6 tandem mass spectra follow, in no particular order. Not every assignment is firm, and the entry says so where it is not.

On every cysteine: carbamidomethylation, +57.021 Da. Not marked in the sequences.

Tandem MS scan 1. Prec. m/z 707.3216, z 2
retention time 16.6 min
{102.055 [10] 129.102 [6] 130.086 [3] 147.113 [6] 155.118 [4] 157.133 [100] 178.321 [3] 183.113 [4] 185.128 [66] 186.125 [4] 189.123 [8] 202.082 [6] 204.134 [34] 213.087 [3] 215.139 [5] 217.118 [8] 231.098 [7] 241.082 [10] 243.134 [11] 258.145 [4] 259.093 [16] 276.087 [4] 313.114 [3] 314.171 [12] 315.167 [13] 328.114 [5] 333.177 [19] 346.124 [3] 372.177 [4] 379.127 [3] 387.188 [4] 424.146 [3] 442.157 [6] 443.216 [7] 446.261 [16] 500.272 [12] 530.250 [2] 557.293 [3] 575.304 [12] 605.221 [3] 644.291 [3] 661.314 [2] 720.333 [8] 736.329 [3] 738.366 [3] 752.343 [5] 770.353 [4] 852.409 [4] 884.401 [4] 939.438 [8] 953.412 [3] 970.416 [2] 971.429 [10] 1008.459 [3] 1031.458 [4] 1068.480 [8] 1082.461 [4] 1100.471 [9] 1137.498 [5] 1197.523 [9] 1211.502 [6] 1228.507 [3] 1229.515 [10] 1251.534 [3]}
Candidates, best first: {"ELAEWYFQDGR": "outside chance, 35%"}
Ions assigned: a1 at 102.055, a2 at 215.139, b2 at 243.134, b3 at 314.171, b4 at 443.216, b7 at 939.438, y7-H2O at 953.412, y7 at 971.429, y8-H2O at 1082.461, y8 at 1100.471

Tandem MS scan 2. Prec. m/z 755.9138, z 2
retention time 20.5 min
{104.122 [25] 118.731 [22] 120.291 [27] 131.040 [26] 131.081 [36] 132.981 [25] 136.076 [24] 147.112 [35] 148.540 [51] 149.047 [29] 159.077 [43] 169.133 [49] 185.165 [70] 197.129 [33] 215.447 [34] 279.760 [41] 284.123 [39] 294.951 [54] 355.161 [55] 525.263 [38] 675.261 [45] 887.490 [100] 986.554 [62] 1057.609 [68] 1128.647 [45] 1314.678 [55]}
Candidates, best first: {"VPADAAVTSTVGIGPR": "probable, 90%"}
Calculated monoisotopic mass: 1509.8151 Da
Matched intensity: 48%
Ions assigned: a2 at 169.133, b2 at 197.129, int. PAD at 284.123, int. PADA at 355.161, b6 at 525.263, y9 at 887.490, y10 at 986.554, y11 at 1057.609, y12 at 1128.647, y14 at 1314.678

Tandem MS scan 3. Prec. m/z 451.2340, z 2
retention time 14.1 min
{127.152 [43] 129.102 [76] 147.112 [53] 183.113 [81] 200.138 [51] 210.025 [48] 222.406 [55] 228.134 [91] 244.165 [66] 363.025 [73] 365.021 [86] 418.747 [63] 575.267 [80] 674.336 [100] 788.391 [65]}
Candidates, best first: {"LNVDESPK": "secure, 99%"}
Calculated monoisotopic mass: 900.4553 Da
Matched intensity: 50%
Ions assigned: y1-H2O at 129.102, y1 at 147.112, a2 at 200.138, b2 at 228.134, y2 at 244.165, y5 at 575.267, y6 at 674.336

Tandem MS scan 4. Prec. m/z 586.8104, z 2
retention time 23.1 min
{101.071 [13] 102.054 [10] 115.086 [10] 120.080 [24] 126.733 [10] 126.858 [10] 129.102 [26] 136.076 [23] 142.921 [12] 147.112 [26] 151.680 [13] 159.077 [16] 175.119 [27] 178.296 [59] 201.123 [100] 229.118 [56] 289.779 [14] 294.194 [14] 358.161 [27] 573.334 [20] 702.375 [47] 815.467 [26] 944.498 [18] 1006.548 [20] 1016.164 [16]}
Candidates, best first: {"DLEIEVEGLR": "probable, 90%"}
Calculated monoisotopic mass: 1171.6085 Da
Matched intensity: 52%
Ions assigned: imm(E) at 102.054, y1 at 175.119, a2 at 201.123, b2 at 229.118, b3 at 358.161, y5 at 573.334, y6 at 702.375, y7 at 815.467, y8 at 944.498

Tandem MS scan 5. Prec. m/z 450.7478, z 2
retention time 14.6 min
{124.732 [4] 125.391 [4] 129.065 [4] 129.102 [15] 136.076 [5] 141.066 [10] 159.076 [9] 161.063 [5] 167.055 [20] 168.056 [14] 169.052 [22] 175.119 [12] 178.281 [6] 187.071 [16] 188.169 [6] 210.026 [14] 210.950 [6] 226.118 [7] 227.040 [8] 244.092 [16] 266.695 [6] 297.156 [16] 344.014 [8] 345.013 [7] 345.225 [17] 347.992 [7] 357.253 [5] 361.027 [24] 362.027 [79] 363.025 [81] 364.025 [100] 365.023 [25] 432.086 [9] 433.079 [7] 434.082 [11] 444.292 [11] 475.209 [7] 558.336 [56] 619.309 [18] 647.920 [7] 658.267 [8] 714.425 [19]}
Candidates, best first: {"QDVVNAVR": "uncertain, 55%"}
Ions assigned: y1 at 175.119, b2 at 244.092, y3 at 345.225, y5 at 558.336

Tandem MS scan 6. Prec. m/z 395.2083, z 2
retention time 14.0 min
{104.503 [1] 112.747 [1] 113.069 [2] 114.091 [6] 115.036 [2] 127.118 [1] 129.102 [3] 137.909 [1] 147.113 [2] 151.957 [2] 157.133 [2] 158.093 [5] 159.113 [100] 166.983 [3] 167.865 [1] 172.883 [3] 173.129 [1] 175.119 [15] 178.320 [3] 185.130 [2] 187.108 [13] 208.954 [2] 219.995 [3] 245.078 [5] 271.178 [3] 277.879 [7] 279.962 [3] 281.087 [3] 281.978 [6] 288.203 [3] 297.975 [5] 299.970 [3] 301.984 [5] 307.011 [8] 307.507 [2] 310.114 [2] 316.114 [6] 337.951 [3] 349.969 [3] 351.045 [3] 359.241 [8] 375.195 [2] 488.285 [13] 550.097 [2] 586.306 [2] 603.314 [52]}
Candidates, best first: {"SVDEALR": "probable, 85%"}
Calculated monoisotopic mass: 788.4028 Da
Matched intensity: 70%
Ions assigned: int. AL-CO at 157.133, y1-NH3 at 158.093, a2 at 159.113, y1 at 175.119, int. AL at 185.130, b2 at 187.108, int. DE at 245.078, y2-NH3 at 271.178, y2 at 288.203, int. DEA at 316.114, y3 at 359.241, y4 at 488.285, y5 at 603.314

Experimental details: Digestion protease: trypsin. Spectra from Orbitrap Fusion Lumos.